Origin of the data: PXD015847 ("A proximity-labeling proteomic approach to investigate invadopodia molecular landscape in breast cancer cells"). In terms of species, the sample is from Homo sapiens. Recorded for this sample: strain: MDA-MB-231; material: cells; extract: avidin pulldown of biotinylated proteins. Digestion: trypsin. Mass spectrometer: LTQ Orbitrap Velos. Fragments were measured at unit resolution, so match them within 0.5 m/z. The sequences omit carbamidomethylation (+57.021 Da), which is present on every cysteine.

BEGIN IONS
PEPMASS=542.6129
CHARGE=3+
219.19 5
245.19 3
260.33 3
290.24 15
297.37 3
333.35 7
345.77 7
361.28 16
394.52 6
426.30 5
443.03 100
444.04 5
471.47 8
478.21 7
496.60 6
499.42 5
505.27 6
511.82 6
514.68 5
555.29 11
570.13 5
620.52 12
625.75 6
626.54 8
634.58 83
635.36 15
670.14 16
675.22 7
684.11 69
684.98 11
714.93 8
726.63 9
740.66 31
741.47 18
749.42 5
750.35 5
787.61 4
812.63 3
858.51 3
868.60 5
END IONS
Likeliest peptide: QS[Dehydrated]NNEANLREEVLK [tentative, 60%]; else QSNNEANLRE[Dehydrated]EVLK [doubtful, 10%]; else QSNNEANLREE[Dehydrated]VLK [doubtful, 10%]; else anything else [doubtful, 20%]
Localization is not certain.
Measured neutral mass: 1624.817 Da
Identified fragments for the first candidate: 260.33 y2+ +LK, 714.93 y12++, 426.30 b4+, 555.29 b5+ +E, 626.54 b6+ +A, 570.13 b10++, 634.58 b11++ +E, 684.11 b12++ +V, 740.66 b13++ or b7+